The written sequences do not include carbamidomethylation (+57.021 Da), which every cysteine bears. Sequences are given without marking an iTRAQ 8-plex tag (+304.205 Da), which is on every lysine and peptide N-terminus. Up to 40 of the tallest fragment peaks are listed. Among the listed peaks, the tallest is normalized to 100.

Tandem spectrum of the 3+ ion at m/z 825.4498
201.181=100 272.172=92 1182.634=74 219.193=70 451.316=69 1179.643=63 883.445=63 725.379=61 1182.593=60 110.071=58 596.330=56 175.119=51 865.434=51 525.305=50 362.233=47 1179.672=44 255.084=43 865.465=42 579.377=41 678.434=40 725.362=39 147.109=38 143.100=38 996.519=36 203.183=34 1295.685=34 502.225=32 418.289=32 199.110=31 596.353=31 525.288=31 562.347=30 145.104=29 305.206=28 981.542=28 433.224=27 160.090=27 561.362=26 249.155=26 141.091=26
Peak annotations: y1 = 451.316, y2 = 579.377, y3 = 678.434, y6 = 981.542, y8 = 1179.643, b1 = 362.233, b2 = 525.305, b3 = 596.330, b4 = 725.379, b6 = 883.445, b7 = 996.519, b9 = 1182.593, b10 = 1295.685, y2-H2O = 561.362, y2-NH3 = 562.347, b6-H2O = 865.434
Sequence: GYAEGTIEGIPTSTDVQK
Estimated probability: 0.99
Mods: only the fixed ones; Precursor mass error: +4.6 ppm; Residues the ladder does not order: G5-T6, E8-G9, P11-T12, S13-D15

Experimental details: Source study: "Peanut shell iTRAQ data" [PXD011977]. The material is from Arachis hypogaea. The sample: run type: fraction series; material: shell; extract: high-pH reversed-phase peptide fraction; itraq channels: mixed treatment conditions. Digestion of the proteins employed trypsin. Measured on TripleTOF 5600.